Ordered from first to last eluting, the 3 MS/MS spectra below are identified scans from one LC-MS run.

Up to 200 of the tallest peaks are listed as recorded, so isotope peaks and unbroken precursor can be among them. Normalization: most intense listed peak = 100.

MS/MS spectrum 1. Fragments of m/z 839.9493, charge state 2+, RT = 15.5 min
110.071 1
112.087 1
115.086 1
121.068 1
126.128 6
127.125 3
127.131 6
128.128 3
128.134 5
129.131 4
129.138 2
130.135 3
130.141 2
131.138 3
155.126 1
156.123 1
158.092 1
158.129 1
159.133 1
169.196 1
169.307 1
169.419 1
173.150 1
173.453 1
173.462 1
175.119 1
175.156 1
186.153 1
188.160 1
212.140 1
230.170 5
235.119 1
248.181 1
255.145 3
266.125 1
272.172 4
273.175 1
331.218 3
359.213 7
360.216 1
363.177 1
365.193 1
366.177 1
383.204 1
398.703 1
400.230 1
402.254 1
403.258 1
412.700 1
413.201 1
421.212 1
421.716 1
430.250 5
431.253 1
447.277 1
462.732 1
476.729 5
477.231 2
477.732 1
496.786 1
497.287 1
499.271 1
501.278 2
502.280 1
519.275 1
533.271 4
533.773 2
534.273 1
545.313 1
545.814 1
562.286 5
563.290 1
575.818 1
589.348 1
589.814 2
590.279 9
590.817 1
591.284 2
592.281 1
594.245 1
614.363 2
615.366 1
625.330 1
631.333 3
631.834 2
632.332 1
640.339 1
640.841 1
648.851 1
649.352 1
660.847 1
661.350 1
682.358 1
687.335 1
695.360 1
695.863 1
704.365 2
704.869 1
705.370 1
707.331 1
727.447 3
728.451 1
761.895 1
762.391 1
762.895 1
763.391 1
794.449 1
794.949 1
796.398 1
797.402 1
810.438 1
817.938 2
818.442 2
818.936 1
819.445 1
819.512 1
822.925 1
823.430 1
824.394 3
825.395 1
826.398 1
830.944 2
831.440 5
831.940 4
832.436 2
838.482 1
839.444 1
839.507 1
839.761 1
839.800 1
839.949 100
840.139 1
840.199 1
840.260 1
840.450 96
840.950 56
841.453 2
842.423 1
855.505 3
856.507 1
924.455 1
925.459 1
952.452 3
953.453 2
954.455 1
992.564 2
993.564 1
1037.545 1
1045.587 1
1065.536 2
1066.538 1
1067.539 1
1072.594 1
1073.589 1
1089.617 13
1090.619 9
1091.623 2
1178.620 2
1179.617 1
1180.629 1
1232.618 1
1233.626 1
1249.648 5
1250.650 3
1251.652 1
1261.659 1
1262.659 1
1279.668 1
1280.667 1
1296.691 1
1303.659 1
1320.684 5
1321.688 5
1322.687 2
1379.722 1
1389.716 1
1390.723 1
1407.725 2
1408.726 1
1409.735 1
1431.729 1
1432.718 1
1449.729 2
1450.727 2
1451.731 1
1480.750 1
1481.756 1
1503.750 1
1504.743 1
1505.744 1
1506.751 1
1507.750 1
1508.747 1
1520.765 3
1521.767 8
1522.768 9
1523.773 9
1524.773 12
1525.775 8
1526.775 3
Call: (tmt)-EAC(cam)PHQLLTQPR, 0.99
Modifications: a TMT 6/10/11-plex tag on the N-terminus and carbamidomethylation on C3; Chemical formula: C69[13C]4H120N21[15N]O21S; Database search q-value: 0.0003
Fragment ions: [(110.071, "imm H"), (112.087, "imm R-NH3"), (126.128, "reporter ion"), (127.125, "reporter ion"), (127.131, "reporter ion"), (128.128, "reporter ion"), (128.134, "reporter ion"), (129.131, "reporter ion"), (129.138, "reporter ion"), (130.135, "reporter ion"), (130.141, "reporter ion"), (131.138, "reporter ion"), (158.092, "y1-NH3"), (175.119, "y1"), (230.170, "whole tag"), (235.119, "int. PH"), (255.145, "y2-NH3"), (266.125, "int. HQ"), (272.172, "y2"), (273.175, "y2 M+1"), (331.218, "a1"), (359.213, "b1"), (360.216, "b1 M+1"), (363.177, "int. PHQ"), (383.204, "y3-NH3"), (400.230, "y3"), (402.254, "a2"), (403.258, "a2 M+1"), (430.250, "b2"), (431.253, "b2 M+1"), (476.729, "b6²⁺"), (477.231, "b6²⁺ M+1"), (477.732, "b6²⁺ M+2"), (496.786, "y8²⁺"), (497.287, "y8²⁺ M+1"), (501.278, "y4"), (502.280, "y4 M+1"), (533.271, "b7²⁺"), (533.773, "b7²⁺ M+1"), (534.273, "b7²⁺ M+2"), (545.313, "y9²⁺"), (545.814, "y9²⁺ M+1"), (562.286, "a3"), (563.290, "a3 M+1"), (589.348, "int. PHQLL"), (589.814, "b8²⁺"), (590.279, "b3"), (591.284, "b3 M+1"), (614.363, "y5"), (615.366, "y5 M+1"), (625.330, "y10²⁺"), (631.333, "b9-H2O²⁺"), (631.834, "b9-H2O²⁺ M+1"), (632.332, "b9-H2O²⁺ M+2"), (640.339, "b9²⁺"), (640.841, "b9²⁺ M+1"), (660.847, "y11²⁺"), (661.350, "y11²⁺ M+1"), (687.335, "b4"), (695.360, "b10-H2O²⁺"), (695.863, "b10-H2O²⁺ M+1"), (704.365, "b10²⁺"), (704.869, "b10²⁺ M+1"), (705.370, "b10²⁺ M+2"), (727.447, "y6"), (728.451, "y6 M+1"), (796.398, "a5"), (797.402, "a5 M+1"), (824.394, "b5"), (825.395, "b5 M+1"), (826.398, "b5 M+2"), (830.944, "p-H2O²⁺"), (831.440, "p-NH3²⁺"), (831.940, "p-NH3²⁺ M+1"), (832.436, "p-NH3²⁺ M+2"), (839.949, "p²⁺"), (855.505, "y7"), (856.507, "y7 M+1"), (924.455, "a6"), (925.459, "a6 M+1"), (952.452, "b6"), (953.453, "b6 M+1"), (954.455, "b6 M+2"), (992.564, "y8"), (993.564, "y8 M+1"), (1037.545, "a7"), (1065.536, "b7"), (1066.538, "b7 M+1"), (1067.539, "b7 M+2"), (1072.594, "y9-NH3"), (1073.589, "y9-NH3 M+1"), (1089.617, "y9"), (1090.619, "y9 M+1"), (1091.623, "y9 M+2"), (1178.620, "b8"), (1179.617, "b8 M+1"), (1180.629, "b8 M+2"), (1232.618, "y10-NH3"), (1233.626, "y10-NH3 M+1"), (1249.648, "y10"), (1250.650, "y10 M+1"), (1251.652, "y10 M+2"), (1261.659, "b9-H2O"), (1262.659, "b9-H2O M+1"), (1279.668, "b9"), (1280.667, "b9 M+1"), (1303.659, "y11-NH3"), (1320.684, "y11"), (1321.688, "y11 M+1"), (1322.687, "y11 M+2"), (1389.716, "b10-H2O"), (1390.723, "b10-H2O M+1"), (1407.725, "b10"), (1408.726, "b10 M+1"), (1409.735, "b10 M+2")]

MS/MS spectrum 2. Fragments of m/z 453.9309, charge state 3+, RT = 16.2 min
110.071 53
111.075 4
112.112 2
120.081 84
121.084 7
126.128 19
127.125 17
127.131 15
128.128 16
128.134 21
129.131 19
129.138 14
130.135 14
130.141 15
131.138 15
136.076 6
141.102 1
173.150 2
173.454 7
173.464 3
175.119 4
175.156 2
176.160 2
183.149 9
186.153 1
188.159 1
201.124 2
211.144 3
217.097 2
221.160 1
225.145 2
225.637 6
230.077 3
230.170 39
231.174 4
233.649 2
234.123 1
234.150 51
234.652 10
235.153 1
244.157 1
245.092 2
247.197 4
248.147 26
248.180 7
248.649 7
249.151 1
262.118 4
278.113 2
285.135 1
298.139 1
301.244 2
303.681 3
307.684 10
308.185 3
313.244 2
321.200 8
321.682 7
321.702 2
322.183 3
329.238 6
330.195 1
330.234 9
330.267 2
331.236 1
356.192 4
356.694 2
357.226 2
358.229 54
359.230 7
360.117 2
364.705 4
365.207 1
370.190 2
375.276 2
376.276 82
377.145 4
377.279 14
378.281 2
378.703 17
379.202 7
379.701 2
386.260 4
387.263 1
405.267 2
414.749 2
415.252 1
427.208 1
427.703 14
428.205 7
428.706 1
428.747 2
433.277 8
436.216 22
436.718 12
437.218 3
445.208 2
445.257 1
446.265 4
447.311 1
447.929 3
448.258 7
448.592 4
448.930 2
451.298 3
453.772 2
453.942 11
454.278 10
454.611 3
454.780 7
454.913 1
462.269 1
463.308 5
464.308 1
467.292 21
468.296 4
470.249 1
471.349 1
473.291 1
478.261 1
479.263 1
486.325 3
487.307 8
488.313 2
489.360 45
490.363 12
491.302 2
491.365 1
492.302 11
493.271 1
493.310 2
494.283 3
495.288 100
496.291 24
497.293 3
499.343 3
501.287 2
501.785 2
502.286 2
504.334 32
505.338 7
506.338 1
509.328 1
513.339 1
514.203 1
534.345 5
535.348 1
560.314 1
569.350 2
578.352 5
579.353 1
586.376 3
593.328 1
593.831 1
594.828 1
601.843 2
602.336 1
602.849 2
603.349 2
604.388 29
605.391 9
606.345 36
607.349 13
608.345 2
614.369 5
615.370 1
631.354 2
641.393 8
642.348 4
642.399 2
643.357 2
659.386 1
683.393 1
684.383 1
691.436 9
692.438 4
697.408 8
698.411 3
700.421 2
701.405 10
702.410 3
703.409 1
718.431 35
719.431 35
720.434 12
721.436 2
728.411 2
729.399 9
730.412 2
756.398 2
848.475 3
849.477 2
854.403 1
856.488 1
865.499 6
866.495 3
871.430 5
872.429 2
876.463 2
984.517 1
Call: (tmt)-QHFNDLK(tmt), 0.99
Modifications: a TMT 6/10/11-plex tag on the N-terminus and a TMT 6/10/11-plex tag on K7; Chemical formula: C56[13C]8H100N14[15N]2O16; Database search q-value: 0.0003
Fragment ions: [(110.071, "imm H"), (111.075, "imm H M+1"), (120.081, "imm F"), (121.084, "imm F M+1"), (126.128, "reporter ion"), (127.125, "reporter ion"), (127.131, "reporter ion"), (128.128, "reporter ion"), (128.134, "reporter ion"), (129.131, "reporter ion"), (129.138, "reporter ion"), (130.135, "reporter ion"), (130.141, "reporter ion"), (131.138, "reporter ion"), (230.077, "int. ND"), (230.170, "whole tag"), (231.174, "whole tag M+1"), (234.123, "int. FN-CO"), (248.147, "b2²⁺"), (248.649, "b2²⁺ M+1"), (249.151, "b2²⁺ M+2"), (262.118, "int. FN"), (285.135, "int. HF"), (321.682, "b3²⁺"), (322.183, "b3²⁺ M+1"), (330.234, "a1"), (331.236, "a1 M+1"), (358.229, "b1"), (359.230, "b1 M+1"), (370.190, "b4-NH3²⁺"), (376.276, "y1"), (377.145, "int. FND"), (377.279, "y1 M+1"), (378.281, "y1 M+2"), (378.703, "b4²⁺"), (379.202, "b4²⁺ M+1"), (379.701, "b4²⁺ M+2"), (427.208, "b5-H2O²⁺"), (427.703, "b5-NH3²⁺"), (428.205, "b5-NH3²⁺ M+1"), (428.706, "b5-NH3²⁺ M+2"), (436.216, "b5²⁺"), (436.718, "b5²⁺ M+1"), (437.218, "b5²⁺ M+2"), (447.929, "p-H2O³⁺"), (448.258, "p-NH3³⁺"), (448.592, "p-NH3³⁺ M+1"), (448.930, "p-NH3³⁺ M+2"), (467.292, "a2"), (468.296, "a2 M+1"), (471.349, "y2-H2O"), (478.261, "b2-NH3"), (489.360, "y2"), (490.363, "y2 M+1"), (491.365, "y2 M+2"), (493.271, "y6-NH3²⁺"), (495.288, "b2"), (496.291, "b2 M+1"), (497.293, "b2 M+2"), (501.785, "y6²⁺"), (502.286, "y6²⁺ M+1"), (514.203, "int. HFND"), (586.376, "y3-H2O"), (604.388, "y3"), (605.391, "y3 M+1"), (700.421, "y4-H2O"), (701.405, "y4-NH3"), (702.410, "y4-NH3 M+1"), (703.409, "y4-NH3 M+2"), (718.431, "y4"), (756.398, "b4"), (848.475, "y5-NH3"), (849.477, "y5-NH3 M+1"), (854.403, "b5-NH3"), (865.499, "y5"), (866.495, "y5 M+1"), (871.430, "b5"), (872.429, "b5 M+1"), (984.517, "b6")]

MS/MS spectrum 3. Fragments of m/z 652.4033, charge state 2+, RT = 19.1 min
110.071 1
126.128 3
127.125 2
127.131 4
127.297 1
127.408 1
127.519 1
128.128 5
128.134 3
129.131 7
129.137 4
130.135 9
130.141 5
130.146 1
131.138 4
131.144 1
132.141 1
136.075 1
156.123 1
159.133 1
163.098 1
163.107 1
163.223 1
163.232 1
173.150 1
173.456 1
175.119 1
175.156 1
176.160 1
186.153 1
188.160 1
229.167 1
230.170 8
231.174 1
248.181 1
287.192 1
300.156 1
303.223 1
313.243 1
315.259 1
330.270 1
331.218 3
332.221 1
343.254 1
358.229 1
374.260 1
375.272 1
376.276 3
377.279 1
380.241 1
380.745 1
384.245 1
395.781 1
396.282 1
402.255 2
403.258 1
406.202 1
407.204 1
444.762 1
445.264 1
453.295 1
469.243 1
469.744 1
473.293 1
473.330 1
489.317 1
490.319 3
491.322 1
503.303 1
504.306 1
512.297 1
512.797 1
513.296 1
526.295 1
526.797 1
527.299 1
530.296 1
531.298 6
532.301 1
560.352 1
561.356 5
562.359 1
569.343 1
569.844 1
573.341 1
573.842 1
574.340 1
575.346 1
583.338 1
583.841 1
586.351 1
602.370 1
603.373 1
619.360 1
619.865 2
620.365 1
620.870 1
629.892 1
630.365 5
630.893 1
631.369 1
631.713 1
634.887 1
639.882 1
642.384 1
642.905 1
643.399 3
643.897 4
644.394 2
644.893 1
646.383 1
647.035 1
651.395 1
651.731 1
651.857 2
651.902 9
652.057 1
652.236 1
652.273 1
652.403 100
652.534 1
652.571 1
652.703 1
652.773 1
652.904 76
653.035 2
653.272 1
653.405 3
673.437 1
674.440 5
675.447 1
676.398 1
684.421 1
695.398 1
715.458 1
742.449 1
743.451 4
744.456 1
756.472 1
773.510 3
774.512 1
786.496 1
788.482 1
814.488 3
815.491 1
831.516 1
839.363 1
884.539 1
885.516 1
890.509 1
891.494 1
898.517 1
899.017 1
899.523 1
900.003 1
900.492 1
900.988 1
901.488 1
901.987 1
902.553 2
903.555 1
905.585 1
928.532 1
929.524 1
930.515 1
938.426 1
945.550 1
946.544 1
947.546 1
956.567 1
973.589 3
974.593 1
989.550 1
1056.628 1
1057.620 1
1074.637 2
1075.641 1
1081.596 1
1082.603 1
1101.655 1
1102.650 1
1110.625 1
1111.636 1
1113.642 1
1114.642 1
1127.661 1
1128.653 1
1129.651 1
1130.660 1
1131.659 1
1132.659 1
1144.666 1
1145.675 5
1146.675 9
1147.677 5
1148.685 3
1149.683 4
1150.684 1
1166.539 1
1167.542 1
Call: (tmt)-TAEVLANK(tmt), 0.99
Modifications: a TMT 6/10/11-plex tag on the N-terminus and a TMT 6/10/11-plex tag on K8; Chemical formula: C52[13C]8H104N12[15N]2O17; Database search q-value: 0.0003
Fragment ions: [(126.128, "reporter ion"), (127.125, "reporter ion"), (127.131, "reporter ion"), (128.128, "reporter ion"), (128.134, "reporter ion"), (129.131, "reporter ion"), (129.137, "reporter ion"), (130.135, "reporter ion"), (130.141, "reporter ion"), (130.146, "reporter ion"), (131.138, "reporter ion"), (131.144, "reporter ion"), (132.141, "reporter ion M+1"), (230.170, "whole tag"), (231.174, "whole tag M+1"), (300.156, "int. AEV"), (303.223, "a1"), (331.218, "b1"), (332.221, "b1 M+1"), (374.260, "a2"), (376.276, "y1"), (377.279, "y1 M+1"), (384.245, "b2-H2O"), (402.255, "b2"), (403.258, "b2 M+1"), (473.293, "y2-NH3"), (490.319, "y2"), (491.322, "y2 M+1"), (503.303, "a3"), (504.306, "a3 M+1"), (531.298, "b3"), (532.301, "b3 M+1"), (561.356, "y3"), (562.359, "y3 M+1"), (602.370, "a4"), (603.373, "a4 M+1"), (630.365, "b4"), (631.369, "b4 M+1"), (643.399, "p-H2O²⁺"), (643.897, "p-NH3²⁺"), (644.394, "p-NH3²⁺ M+1"), (644.893, "p-NH3²⁺ M+2"), (652.403, "p²⁺"), (674.440, "y4"), (675.447, "y4 M+1"), (715.458, "a5"), (743.451, "b5"), (744.456, "b5 M+1"), (773.510, "y5"), (774.512, "y5 M+1"), (786.496, "a6"), (814.488, "b6"), (815.491, "b6 M+1"), (884.539, "y6-H2O"), (902.553, "y6"), (903.555, "y6 M+1"), (928.532, "b7"), (956.567, "y7-NH3"), (973.589, "y7"), (974.593, "y7 M+1")]

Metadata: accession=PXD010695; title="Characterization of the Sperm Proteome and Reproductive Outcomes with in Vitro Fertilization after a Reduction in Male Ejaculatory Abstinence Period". Species of origin: Homo sapiens. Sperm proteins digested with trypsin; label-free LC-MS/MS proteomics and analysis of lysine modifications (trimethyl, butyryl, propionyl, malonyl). The sample: material: sperm from semen; clinical group: normal. Proteins were digested with trypsin. Instrument = Orbitrap Fusion; fragmentation = HCD.